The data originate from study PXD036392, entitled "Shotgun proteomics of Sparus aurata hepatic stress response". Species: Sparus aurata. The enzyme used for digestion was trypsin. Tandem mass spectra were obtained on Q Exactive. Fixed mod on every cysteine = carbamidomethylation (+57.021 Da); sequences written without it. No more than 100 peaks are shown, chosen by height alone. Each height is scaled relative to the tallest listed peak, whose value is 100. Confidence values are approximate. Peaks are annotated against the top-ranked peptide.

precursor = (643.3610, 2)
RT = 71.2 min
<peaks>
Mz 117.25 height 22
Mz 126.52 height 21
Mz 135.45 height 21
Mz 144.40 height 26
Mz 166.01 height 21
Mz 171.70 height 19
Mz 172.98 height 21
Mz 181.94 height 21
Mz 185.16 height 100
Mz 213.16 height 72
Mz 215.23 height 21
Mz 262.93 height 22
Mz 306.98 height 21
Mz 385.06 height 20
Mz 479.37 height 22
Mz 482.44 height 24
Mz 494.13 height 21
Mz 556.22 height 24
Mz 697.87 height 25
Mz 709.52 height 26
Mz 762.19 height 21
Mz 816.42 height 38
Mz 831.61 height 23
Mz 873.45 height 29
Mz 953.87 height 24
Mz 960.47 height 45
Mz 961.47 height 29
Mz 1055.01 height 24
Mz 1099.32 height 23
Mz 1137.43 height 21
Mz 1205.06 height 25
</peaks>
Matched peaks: a2 185.16; b2 213.16; y9 960.47; y7 816.42; y9 M+1 961.47; y8 873.45
Assignment: VIISGPPEAQFK (high)
Modifications: none | Protein match: Insulin-like growth factor 2 mRNA binding protein 3 (IGF2BP3, A0A671XXG4) | Measured neutral mass: 1284.707 Da | Residues the ladder does not order: V1-I2, P6-K12